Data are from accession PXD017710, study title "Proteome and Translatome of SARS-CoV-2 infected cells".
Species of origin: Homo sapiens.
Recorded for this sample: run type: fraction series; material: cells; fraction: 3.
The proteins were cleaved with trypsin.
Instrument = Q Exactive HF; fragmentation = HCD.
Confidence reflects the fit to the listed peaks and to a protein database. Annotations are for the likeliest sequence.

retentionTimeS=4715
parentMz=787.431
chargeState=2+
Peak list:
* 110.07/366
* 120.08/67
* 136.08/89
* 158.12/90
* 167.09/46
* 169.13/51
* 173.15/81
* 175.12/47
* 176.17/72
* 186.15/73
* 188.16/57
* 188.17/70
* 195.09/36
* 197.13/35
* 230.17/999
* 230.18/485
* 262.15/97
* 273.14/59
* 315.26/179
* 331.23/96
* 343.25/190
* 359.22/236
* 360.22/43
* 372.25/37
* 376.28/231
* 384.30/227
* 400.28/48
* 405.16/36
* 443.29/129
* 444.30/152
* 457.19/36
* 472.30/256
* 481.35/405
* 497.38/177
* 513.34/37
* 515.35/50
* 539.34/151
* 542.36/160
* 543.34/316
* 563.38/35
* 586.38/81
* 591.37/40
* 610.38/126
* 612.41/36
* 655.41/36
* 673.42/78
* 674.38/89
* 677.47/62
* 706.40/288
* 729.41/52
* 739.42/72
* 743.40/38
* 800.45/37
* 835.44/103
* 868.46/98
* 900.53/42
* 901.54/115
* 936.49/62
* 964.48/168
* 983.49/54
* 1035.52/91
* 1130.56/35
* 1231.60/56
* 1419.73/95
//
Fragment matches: 376.28 y1 +K(+229.16), 539.34 y2 +Y, 610.38 y3 +A, 739.42 y4 +E, 868.46 y5 +E, 983.49 y6 +D, 1130.56 y7 +F, 1231.60 y8 +T, 343.25 b1 +(+229.16)-L, 444.30 b2 +T, 591.37 b3 +F, 706.40 b4 +D, 835.44 b5 +E, 964.48 b6 +E, 1035.52 b7 +A, 315.26 a1, 563.38 a3, 936.49 a6, 120.08 imm(F), 136.08 imm(Y), 230.17 intact tag
Putative peptide: (+229.16)-LTFDEEAYK(+229.16) [confident, 99%]
Mods: a TMT 6/10/11-plex tag on the N-terminus and a TMT 6/10/11-plex tag on K9 | Chemical formula: C67[13C]8H114N12[15N]2O22 | Share of listed intensity explained: 41% | Protein: Protein HTATIP2 (HTATIP2, Q9BUP3) | Location: 55-63